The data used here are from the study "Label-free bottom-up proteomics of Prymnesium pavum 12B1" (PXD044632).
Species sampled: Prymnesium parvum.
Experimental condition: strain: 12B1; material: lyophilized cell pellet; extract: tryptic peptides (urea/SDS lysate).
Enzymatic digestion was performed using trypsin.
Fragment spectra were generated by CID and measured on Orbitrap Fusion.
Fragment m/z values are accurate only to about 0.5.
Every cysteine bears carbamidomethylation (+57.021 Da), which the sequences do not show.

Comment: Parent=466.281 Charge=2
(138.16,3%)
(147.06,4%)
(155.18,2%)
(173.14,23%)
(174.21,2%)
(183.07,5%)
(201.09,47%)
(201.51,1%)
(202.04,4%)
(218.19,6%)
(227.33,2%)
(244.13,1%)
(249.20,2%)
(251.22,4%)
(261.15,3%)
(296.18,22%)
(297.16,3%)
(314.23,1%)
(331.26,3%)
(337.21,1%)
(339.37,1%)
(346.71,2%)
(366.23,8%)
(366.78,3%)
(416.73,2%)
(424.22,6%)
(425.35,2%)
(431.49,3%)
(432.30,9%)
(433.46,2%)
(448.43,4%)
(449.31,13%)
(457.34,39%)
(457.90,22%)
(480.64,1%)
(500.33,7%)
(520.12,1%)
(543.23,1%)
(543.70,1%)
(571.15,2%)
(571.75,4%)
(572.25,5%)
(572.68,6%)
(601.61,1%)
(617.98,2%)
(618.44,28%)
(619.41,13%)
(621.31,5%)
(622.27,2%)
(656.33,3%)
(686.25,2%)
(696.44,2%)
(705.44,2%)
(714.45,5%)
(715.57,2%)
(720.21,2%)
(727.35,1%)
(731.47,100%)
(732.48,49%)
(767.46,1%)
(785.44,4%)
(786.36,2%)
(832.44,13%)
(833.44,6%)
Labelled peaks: 147.06: y1; 173.14: a2; 183.07: b2-H2O; 201.09: b2; 218.19: y2; 296.18: b3-H2O; 331.26: y3; 366.23: y6²⁺; 416.73: y7²⁺; 432.30: y4; 433.46: y4 13C; 457.34: prec-H2O²⁺; 500.33: b4; 618.44: y5; 619.41: y5 13C; 731.47: y6; 732.48: y6 13C; 785.44: b7; 786.36: b7 13C; 832.44: y7; 833.44: y7 13C
Shortlist:
* VTLWTLAK (0.99)
Molecular formula: C45H74N10O11
Theoretical neutral mass: 930.5539 Da
Intensity explained: 74%
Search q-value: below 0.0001
Protein match: Dynein intermediate chain (AB1Y20_011866, A0AB34IHQ3)
Neutral mass: 930.547 Da
Order not shown by the fragments: none